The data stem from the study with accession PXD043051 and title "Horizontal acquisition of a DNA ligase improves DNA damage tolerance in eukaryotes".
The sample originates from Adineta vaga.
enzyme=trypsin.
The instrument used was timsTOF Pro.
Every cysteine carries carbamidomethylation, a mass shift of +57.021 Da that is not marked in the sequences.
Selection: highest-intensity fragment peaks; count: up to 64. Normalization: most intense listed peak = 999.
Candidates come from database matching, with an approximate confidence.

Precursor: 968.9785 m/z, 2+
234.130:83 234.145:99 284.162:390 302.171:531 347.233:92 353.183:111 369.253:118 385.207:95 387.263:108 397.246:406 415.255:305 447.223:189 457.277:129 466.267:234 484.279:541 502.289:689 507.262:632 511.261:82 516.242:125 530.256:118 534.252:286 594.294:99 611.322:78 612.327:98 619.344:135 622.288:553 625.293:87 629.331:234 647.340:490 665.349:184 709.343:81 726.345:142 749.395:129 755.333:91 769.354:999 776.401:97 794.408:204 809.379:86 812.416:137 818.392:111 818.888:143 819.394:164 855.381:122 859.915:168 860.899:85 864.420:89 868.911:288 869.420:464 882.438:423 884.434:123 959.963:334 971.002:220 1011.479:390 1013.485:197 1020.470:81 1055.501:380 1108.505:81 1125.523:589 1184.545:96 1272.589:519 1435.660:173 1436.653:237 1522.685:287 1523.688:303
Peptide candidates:
* TVTLSYFNEIFDCLSK (99%)
Modified residues: only the fixed ones; Precursor mass error: +7.0 ppm; Share of listed intensity explained: 75%; Bond coverage: 13 of 15; Observed mass: 1935.942 Da; Residues whose order the peaks leave open: T1-V2, S15-K16
Assignments: y6 769.354, b5 502.289, y4 507.262, y9 1125.523, y5 622.288, b5-H2O 484.279, b3 302.171, y10 1272.589, b6-H2O 647.340, y14++ isotope 869.420, y7 882.438, b4-H2O 397.246, y8 1011.479, b3-H2O 284.162, b9 1055.501, precursor-H2O++ 959.963, b4 415.255, y12 isotope 1523.688, y14++ 868.911, y12 1522.685, y11 isotope 1436.653, b7-H2O 794.408, b6 665.349, y11 1435.660, y14-H2O++ 859.915, y13++ 2nd isotope 819.394, y13++ isotope 818.888, b7 812.416, y13++ 818.392, y2 234.145, y3 347.233, y7-H2O 864.420, y13-H2O++ 809.379, y9-NH3 1108.505